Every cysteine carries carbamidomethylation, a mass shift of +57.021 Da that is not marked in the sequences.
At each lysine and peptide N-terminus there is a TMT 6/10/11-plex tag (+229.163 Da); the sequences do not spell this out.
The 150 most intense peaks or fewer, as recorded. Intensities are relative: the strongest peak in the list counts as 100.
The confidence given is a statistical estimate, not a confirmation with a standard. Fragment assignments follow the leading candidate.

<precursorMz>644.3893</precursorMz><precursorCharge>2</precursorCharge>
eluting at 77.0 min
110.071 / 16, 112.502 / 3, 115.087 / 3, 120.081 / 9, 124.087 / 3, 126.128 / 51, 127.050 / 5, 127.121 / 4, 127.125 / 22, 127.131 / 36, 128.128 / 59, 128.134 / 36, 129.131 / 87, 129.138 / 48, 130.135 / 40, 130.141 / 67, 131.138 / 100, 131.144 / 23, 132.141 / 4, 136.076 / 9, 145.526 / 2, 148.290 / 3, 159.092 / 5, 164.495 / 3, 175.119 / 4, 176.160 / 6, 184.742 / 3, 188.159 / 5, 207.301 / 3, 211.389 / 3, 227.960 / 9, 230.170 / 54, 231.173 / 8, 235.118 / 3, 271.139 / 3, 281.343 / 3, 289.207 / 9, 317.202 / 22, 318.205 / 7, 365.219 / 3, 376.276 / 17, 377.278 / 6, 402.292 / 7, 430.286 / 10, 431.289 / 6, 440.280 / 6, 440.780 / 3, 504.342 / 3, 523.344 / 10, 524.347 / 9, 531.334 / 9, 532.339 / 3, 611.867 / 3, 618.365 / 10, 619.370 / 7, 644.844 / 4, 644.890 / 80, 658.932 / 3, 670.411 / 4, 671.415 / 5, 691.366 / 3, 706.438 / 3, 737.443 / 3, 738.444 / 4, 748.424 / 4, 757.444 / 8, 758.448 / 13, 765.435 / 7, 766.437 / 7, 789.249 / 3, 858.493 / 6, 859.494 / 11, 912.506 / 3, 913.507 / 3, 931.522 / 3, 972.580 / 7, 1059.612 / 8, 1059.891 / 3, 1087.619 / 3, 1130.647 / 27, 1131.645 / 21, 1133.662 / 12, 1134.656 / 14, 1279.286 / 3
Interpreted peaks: 120.081 is immonium F | 126.128 is tag reporter | 127.121 is tag reporter | 127.125 is tag reporter | 127.131 is tag reporter | 128.128 is tag reporter | 128.134 is tag reporter | 129.131 is tag reporter | 129.138 is tag reporter | 130.135 is tag reporter | 130.141 is tag reporter | 131.138 is tag reporter | 131.144 is tag reporter | 132.141 is tag reporter isotope | 230.170 is cleaved tag | 231.173 is cleaved tag isotope | 289.207 is a1 | 317.202 is b1 | 318.205 is b1 isotope | 376.276 is y1 | 377.278 is y1 isotope | 402.292 is a2 | 430.286 is b2 | 431.289 is b2 isotope | 523.344 is y2 | 531.334 is b3 | 532.339 is b3 isotope | 618.365 is b4 | 619.370 is b4 isotope | 670.411 is y3 | 737.443 is a5 | 757.444 is y4 | 765.435 is b5 | 766.437 is b5 isotope | 858.493 is y5 | 912.506 is b6 | 913.507 is b6 isotope
Candidate sequences: {"SITSFFK": "99%"}
Modifications: only the fixed ones
Chemical formula: C56[13C]8H100N10[15N]2O15
Precursor error: +0.0 ppm
Intensity explained: 70%
Backbone bonds with an ion: 6 of 6
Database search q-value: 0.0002
From protein: DNA ligase 1 (DNAlig1, Q9W1H4)
Location: 4-10
Species: Drosophila melanogaster

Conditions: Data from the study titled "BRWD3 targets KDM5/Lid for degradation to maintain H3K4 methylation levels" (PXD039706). The sample material stems from Drosophila melanogaster. Conditions of this sample: material: embryos; time: 18-24 h after egg laying; extract: anti-HA immunoprecipitation; mixed conditions: BRWD3-HA IP and Oregon-R control IP, 3 replicates each. Proteins were proteolysed with trypsin. MS/MS on Orbitrap Fusion, fragmentation by HCD.